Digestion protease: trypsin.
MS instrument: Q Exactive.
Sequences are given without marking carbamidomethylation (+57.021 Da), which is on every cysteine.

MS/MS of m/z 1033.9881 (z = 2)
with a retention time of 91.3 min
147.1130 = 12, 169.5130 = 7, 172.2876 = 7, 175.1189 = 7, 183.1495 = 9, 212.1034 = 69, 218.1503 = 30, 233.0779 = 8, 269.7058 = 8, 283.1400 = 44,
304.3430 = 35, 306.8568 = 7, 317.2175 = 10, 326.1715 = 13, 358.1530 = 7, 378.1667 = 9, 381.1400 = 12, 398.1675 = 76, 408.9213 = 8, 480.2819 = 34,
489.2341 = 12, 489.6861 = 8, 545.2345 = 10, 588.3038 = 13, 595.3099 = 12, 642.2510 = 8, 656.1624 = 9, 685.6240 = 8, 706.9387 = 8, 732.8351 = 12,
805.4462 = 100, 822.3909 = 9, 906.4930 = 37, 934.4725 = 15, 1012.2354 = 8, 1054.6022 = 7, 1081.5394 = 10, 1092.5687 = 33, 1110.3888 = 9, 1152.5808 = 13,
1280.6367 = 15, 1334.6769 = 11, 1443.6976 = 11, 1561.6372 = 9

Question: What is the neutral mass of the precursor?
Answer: 2065.962 Da, found by subtracting 1.00728 from the m/z and multiplying the difference by 2.

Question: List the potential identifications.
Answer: GMPNADFNQWTPLDYVAK (99%)

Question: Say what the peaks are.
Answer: y1 (147.1130), y2 (218.1503), internal PNA (283.1400), y3 (317.2175), internal PLD (326.1715), internal DYV (378.1667), internal PNAD (398.1675), y4 (480.2819), internal PLDY (489.2341), internal PNADF (545.2345), internal PLDYV (588.3038), y5 (595.3099), y7 (805.4462), y8 (906.4930), y9 (1092.5687), y11 (1334.6769)